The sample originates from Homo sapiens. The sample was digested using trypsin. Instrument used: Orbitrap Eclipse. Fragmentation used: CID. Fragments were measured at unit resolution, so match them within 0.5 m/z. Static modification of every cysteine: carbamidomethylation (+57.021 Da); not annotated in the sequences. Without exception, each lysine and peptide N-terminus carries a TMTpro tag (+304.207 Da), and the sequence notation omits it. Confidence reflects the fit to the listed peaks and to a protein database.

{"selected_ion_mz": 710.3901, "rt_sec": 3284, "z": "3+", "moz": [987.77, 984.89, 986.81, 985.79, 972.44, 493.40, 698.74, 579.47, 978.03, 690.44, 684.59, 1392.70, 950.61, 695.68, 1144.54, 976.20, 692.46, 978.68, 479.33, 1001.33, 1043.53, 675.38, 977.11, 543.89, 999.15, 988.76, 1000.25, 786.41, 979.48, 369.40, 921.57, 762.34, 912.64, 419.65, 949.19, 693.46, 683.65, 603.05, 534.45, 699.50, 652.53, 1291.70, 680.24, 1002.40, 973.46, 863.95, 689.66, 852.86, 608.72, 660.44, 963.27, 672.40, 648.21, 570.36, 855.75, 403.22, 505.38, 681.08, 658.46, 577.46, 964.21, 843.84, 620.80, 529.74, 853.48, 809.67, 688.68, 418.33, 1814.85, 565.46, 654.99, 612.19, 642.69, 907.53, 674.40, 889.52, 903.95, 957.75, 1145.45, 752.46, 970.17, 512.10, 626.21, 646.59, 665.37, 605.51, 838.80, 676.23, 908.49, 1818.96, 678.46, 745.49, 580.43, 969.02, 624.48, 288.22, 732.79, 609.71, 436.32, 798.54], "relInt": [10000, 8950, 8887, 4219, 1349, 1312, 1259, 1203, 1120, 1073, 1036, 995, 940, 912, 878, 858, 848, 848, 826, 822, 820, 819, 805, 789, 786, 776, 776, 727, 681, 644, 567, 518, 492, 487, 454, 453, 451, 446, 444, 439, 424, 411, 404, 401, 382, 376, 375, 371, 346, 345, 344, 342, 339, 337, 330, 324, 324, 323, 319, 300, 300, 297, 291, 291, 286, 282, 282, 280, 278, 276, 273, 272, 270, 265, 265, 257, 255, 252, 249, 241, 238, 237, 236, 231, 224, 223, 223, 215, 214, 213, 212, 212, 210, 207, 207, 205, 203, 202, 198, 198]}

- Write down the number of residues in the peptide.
  The peptide is 12 residues long.

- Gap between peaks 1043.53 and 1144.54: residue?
  Observed difference: 101.01. Matching residue: threonine (T). Residue mass: 101.05.

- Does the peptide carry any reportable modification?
  No, none.

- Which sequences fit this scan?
  KTFTAWCNSHLR
Estimated confidence: high, 99%

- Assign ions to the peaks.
  972.44  y7
493.40  b3^2
579.47  b5^2
978.03  b11^2
1392.70  y11
1144.54  y9
1043.53  y8
543.89  b4^2
786.41  y6
369.40  b1^2
921.57  b10^2
1291.70  y10
973.46  y7 M+1
672.40  b6^2
809.67  b8^2
957.75  a3
1145.45  y9 M+1
752.46  b7^2
288.22  y2

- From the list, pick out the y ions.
  y2, y6, y7, y8, y9, y10 and y11.

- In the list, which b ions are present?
  b1, b3, b4, b5, b6, b7, b8, b10 and b11.

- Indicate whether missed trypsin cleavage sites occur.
  n = 1; after K1.